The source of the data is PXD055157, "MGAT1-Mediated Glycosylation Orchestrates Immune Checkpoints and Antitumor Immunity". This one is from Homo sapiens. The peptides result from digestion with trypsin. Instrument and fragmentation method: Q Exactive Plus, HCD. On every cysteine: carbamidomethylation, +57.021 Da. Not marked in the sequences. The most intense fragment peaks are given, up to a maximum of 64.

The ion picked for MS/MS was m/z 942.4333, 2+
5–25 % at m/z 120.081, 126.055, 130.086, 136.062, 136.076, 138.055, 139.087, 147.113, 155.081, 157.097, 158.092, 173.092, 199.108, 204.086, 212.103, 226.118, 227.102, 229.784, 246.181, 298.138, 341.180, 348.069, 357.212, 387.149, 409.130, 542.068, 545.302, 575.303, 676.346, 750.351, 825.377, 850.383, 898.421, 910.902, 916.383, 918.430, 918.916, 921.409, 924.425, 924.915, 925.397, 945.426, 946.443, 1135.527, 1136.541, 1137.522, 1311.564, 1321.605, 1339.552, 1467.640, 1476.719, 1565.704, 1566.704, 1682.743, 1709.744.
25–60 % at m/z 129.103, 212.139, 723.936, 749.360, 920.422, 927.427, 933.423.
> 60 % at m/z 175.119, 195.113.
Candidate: no reliable match